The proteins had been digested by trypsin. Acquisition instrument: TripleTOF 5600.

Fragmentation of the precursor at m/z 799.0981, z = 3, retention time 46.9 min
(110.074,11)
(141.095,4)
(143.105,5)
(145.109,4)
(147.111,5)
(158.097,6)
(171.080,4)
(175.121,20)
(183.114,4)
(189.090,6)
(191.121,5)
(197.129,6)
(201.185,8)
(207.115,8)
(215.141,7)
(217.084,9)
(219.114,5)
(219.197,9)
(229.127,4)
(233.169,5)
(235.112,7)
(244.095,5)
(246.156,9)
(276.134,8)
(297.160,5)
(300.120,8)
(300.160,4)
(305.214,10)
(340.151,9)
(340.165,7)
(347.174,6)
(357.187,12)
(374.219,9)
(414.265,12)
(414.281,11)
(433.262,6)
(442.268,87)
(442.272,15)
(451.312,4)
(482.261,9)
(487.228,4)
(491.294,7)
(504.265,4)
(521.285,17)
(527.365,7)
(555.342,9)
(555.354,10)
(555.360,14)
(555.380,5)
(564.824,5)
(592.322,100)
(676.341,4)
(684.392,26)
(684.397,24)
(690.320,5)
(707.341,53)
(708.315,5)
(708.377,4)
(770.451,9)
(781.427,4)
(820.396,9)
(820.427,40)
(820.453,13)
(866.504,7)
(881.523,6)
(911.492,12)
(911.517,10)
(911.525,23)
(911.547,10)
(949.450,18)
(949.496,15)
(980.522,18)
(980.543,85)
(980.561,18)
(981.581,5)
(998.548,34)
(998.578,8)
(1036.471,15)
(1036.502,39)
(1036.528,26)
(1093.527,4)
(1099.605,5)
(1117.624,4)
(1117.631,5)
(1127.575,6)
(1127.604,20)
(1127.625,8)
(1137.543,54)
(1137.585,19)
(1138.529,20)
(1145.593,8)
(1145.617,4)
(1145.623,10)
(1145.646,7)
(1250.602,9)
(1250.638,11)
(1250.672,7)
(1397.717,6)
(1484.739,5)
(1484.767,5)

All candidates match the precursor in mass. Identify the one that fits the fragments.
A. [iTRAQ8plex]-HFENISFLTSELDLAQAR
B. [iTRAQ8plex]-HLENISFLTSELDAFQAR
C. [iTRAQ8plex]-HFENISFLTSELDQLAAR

B fits best. Matched b and y ions by option: 4 for A, 18 for B and 3 for C.

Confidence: 99%
Peaks accounted for: {"110.07": "immonium H", "175.12": "y_1", "217.08": "int(SE)", "219.11": "int(AF)", "229.13": "y_2-NH3", "244.10": "int(EN)", "246.16": "y_2", "276.13": "int(FQ)", "305.21": "intact tag", "347.17": "int(AFQ)", "357.19": "y_3-NH3", "374.22": "y_3", "414.28": "a_1", "442.27": "b_1", "504.27": "y_4-NH3", "521.29": "y_4", "527.37": "a_2", "555.35": "b_2", "592.32": "y_5", "684.40": "b_3", "690.32": "y_6-NH3", "707.34": "y_6", "781.43": "b_4-NH3", "820.43": "y_7", "911.53": "b_5", "980.54": "b_6-H2O", "998.55": "b_6", "1036.50": "y_9", "1117.63": "a_7", "1127.63": "b_7-H2O", "1137.54": "y_10", "1145.62": "b_7", "1250.64": "y_11", "1397.72": "y_12", "1484.74": "y_13"}